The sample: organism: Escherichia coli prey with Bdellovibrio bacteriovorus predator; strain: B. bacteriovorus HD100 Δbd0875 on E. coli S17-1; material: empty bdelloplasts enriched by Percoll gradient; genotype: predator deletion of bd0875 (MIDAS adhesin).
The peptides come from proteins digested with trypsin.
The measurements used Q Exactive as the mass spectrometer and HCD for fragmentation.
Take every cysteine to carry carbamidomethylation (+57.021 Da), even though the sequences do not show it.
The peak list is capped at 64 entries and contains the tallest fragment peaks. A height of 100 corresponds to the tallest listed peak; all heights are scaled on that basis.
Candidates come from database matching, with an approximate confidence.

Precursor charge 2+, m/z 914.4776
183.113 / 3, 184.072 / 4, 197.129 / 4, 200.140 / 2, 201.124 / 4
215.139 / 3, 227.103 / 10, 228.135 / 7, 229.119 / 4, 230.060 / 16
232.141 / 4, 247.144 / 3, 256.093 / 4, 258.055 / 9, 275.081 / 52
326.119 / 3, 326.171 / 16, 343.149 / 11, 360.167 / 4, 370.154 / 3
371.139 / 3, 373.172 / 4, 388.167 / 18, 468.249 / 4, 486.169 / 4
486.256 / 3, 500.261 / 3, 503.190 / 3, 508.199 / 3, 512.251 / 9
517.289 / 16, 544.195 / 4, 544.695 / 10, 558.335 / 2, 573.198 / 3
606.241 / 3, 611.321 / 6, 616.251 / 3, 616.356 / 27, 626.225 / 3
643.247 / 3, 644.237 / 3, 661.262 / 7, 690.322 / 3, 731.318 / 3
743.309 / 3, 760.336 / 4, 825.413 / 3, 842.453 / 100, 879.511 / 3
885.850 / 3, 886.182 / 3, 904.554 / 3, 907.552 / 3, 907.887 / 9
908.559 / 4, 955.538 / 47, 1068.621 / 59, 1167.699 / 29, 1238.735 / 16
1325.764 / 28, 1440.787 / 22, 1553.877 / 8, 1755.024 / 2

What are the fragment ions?
232.141 [y2] | 517.289 [y4] | 616.356 [y5] | 842.453 [y7] | 955.538 [y8] | 1068.621 [y9] | 1167.699 [y10] | 1238.735 [y11] | 1325.764 [y12] | 1440.787 [y13] | 1553.877 [y14] | 275.081 [b2] | 388.167 [b3] | 503.190 [b4] | 661.262 [b6] | 760.336 [b7] | 500.261 [y4-NH3] | 258.055 [b2-NH3] | 370.154 [b3-H2O] | 371.139 [b3-NH3] | 486.169 [b4-NH3] | 573.198 [b5-NH3] | 643.247 [b6-H2O] | 644.237 [b6-NH3] | 743.309 [b7-NH3] | 360.167 [a3] | 200.140 [int NI-CO] | 201.124 [int ID-CO] | 227.103 [int PE] | 228.135 [int NI] | 229.119 [int ID] | 326.171 [int PEV] | 373.172 [int DSAV] | 512.251 [int PEVW] | 611.321 [int PEVWV]

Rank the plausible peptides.
CNIDSAVLLPEVWVGR
Match confidence: firm

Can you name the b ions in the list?
b2, b3, b4, b6 and b7.

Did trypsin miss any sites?
Missed sites: 0.